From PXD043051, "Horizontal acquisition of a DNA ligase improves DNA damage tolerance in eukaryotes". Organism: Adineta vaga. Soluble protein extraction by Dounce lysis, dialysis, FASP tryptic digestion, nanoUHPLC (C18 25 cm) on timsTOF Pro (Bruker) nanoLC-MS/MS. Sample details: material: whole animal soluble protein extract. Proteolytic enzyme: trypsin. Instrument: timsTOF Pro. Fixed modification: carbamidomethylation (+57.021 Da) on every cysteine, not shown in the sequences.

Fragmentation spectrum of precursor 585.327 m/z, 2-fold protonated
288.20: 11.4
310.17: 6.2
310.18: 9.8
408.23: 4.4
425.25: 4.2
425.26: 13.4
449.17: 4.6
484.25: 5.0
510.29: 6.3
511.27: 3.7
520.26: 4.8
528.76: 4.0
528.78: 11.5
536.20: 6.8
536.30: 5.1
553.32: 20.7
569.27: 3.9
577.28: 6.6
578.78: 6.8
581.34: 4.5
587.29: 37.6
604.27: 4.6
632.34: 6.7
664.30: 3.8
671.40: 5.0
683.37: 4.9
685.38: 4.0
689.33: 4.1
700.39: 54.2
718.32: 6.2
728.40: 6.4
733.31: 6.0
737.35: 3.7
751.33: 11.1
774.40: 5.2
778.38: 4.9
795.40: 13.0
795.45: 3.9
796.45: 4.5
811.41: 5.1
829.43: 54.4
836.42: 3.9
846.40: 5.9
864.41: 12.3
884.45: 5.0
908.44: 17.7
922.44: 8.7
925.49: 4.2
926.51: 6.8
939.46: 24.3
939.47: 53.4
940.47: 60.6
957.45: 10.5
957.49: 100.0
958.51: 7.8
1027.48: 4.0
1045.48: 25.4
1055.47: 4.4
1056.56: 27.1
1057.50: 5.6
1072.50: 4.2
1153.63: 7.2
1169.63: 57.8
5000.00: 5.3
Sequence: LVQEFQHLR
Confidence: tentative
Next best: IVQEFQHLR (tentative)
Leucine and isoleucine cannot be told apart here.
Measured neutral mass: 1168.639 Da
Identified fragments, taking the likeliest candidate: y7 957.49; y7-NH3 940.47; y6 829.43; y5 700.39; y7-H2O 939.47; y8 1056.56; y4 553.32; y3 425.26; y8^2+ 528.78; y2 288.20; y4-NH3 536.30; y5-NH3 683.37; y3-NH3 408.23